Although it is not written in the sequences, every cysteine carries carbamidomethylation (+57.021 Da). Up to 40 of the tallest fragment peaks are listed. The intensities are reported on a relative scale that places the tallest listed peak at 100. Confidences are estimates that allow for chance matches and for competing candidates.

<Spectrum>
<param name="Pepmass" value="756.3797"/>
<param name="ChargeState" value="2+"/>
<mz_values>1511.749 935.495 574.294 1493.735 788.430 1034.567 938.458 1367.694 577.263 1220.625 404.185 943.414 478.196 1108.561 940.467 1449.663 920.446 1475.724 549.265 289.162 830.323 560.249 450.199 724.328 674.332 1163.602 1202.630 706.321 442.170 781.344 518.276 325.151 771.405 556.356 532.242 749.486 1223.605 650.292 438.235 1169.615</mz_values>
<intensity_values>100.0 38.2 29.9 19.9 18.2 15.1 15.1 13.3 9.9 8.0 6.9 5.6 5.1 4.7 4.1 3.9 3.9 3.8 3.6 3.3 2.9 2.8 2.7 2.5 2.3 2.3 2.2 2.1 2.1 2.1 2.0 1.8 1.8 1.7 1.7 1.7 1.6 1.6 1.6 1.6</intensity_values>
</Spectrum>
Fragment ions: 289.16 y2 +NR, 404.19 y3 +D, 574.29 y5 +GI, 788.43 y6 +K(+86.04), 935.50 y7 +F, 1034.57 y8 +V, 1163.60 y9 +E, 1220.63 y10 +G, 1367.69 y11 +F, 478.20 b5, 577.26 b6 +V, 724.33 b7 +F, 938.46 b8 +K(+86.04), 1108.56 b10 +GI, 1223.61 b11 +D, 771.41 y6-NH3, 1202.63 y10-H2O, 706.32 b7-H2O, 920.45 b8-H2O, 450.20 a5, 549.27 a6, 1511.75 precursor
Shortlist:
  GSFGEVFK(+86.04)GIDNR - good
Elemental formula: C67H102N18O22
Precursor error: +2.1 ppm
Bonds covered: 9 of 12
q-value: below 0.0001
Observed mass: 1510.745 Da

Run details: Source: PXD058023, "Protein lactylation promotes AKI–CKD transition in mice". This one is from Mus musculus. Experimental condition: material: kidney. The protein sample was treated with trypsin for digestion. Instrument of acquisition: timsTOF Pro. Multiply charged fragments may be listed at their singly charged m/z, since the data were charge-deconvoluted.